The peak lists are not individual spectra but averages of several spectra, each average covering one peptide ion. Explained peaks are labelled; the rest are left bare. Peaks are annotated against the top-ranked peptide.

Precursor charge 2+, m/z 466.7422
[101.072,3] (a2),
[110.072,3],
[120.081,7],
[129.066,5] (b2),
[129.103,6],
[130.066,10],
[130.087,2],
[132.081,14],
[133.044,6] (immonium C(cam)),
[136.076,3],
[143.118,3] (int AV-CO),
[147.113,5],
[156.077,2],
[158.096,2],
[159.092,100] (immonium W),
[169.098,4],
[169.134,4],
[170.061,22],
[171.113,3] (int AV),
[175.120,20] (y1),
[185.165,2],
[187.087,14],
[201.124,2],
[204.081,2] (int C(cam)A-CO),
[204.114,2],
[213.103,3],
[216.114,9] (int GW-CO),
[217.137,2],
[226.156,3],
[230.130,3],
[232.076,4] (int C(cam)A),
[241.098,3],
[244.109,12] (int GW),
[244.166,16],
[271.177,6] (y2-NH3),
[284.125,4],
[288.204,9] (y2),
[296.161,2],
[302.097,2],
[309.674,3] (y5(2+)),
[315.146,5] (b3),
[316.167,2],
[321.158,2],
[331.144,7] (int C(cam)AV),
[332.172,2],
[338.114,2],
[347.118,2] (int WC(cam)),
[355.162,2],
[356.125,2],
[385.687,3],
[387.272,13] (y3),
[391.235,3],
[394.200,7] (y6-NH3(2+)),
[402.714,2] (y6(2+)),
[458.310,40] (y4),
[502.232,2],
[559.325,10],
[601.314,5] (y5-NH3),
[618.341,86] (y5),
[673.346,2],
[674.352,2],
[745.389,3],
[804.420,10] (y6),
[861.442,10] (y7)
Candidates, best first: {"AGWC(cam)AVIR": 0.99}
Mods: carbamidomethylation on C4; Formula: C41H65N13O10S; Calculated mass: 931.4698 Da; Stretches of unproven order: none

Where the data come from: Sample species: Escherichia coli. The peptide ions were fragmented by HCD.